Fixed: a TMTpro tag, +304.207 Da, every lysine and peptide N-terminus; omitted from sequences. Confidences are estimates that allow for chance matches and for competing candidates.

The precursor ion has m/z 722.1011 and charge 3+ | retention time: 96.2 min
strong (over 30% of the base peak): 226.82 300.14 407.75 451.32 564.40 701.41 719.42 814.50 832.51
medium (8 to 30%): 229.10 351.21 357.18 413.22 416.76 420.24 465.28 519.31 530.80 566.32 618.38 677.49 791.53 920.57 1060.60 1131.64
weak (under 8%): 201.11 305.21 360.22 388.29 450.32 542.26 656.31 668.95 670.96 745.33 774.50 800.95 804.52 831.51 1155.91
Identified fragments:
201.11: PM-CO internal
229.10: PM internal
300.14: PMA internal
305.21: cleaved tag
357.18: LEN internal
413.22: LPMA internal
420.24: b1
451.32: y1
519.31: b2
542.26: PMALE internal
564.40: y2
618.38: b3
656.31: PMALEN internal
677.49: y3
701.41: b4-H2O
719.42: b4
774.50: y4-NH3
791.53: y4
804.52: a5
814.50: b5-H2O
832.51: b5
920.57: y5
1060.60: b7
1131.64: b8
Suggested sequence: DVVTLPMALENLLK - 0.99
Precursor mass error: -0.9 ppm | Bond coverage: 12 of 13 | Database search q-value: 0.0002 | Taxon: Bdellovibrio bacteriovorus | Neutral mass: 2163.281 Da

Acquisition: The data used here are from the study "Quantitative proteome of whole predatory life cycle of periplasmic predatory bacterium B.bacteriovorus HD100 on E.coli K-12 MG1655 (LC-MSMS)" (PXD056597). The biological material was derived from Bdellovibrio bacteriovorus HD100. The sample: strain: HD100 and K-12 MG1655; material: cell pellet; genotype: wild type; medium: Ca/HEPES buffer. The proteins were cleaved with trypsin. MS/MS acquired on Orbitrap Fusion Lumos.